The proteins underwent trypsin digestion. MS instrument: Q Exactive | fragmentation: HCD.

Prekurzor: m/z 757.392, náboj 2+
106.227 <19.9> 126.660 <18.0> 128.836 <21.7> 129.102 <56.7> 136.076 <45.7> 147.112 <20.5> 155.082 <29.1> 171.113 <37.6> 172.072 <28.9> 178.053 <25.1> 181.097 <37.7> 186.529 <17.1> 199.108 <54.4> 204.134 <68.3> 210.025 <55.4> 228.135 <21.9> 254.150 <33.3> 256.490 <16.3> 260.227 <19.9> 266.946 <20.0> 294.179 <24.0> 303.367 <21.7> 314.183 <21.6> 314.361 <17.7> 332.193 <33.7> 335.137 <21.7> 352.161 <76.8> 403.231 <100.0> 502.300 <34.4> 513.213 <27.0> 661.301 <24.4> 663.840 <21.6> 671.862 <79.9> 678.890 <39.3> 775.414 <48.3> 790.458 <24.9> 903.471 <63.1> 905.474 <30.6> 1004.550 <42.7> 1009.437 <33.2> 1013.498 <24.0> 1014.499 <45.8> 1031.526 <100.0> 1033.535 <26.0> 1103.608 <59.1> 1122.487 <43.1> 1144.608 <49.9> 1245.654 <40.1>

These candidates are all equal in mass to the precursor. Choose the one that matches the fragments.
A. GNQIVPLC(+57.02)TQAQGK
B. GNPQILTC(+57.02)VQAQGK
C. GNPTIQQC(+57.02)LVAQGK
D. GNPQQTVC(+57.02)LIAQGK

Chosen: C (GNPTIQQC(+57.02)LVAQGK). Matched b and y ion counts: 6 for A, 7 for B, 12 for C and 7 for D.

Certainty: 99%
Annotated peaks: y4+ (403.231); y9+ (1031.526); y12++ (671.862); b4-H2O+ (352.161); y2+ (204.134); y8+ (903.471); y1-H2O+ (129.102); int. PT (199.108); y10+ (1144.608); y7+ (775.414); y9-NH3+ (1014.499); y11+ (1245.654); int. PT-H2O (181.097); int. VA (171.113); y5+ (502.300); y3+ (332.193); b2+ (172.072); y3-H2O+ (314.183); y1+ (147.112)